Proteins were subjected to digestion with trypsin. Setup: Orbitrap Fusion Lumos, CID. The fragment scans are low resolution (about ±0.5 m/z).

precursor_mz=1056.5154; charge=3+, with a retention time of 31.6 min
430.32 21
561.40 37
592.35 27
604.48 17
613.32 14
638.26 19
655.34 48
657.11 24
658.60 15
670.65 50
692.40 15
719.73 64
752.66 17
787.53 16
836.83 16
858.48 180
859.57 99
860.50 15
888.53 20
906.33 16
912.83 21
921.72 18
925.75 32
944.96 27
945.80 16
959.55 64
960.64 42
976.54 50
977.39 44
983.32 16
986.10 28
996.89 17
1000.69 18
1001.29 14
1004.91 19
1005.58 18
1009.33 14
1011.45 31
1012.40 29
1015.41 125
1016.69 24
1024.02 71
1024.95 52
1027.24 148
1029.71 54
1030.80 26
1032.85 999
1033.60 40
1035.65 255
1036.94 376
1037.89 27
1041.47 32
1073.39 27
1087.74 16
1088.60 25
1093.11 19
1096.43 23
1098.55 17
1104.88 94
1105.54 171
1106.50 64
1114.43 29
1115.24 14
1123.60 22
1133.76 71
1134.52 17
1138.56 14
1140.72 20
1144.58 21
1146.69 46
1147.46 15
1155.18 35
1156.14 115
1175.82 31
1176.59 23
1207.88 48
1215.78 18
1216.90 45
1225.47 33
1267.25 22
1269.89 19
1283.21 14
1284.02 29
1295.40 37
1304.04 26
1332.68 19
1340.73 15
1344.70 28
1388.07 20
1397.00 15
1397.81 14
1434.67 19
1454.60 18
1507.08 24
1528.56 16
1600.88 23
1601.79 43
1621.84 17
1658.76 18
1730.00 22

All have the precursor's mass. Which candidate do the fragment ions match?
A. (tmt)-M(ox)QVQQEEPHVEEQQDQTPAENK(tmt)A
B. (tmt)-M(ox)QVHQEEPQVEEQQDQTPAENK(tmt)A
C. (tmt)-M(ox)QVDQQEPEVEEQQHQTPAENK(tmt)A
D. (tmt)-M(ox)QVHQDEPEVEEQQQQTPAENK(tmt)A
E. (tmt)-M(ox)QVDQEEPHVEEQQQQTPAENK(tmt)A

Choice E ((tmt)-M(ox)QVDQEEPHVEEQQQQTPAENK(tmt)A).

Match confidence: 99%
Marked peaks:
561.40	y3
858.48	y6
859.57	y6 isotope
959.55	y7
960.64	y7 isotope
976.54	b6
1027.24	b22+++
1104.88	b16++
1105.54	b7
1106.50	b7 isotope
1304.04	b20++
1600.88	y12
1730.00	y13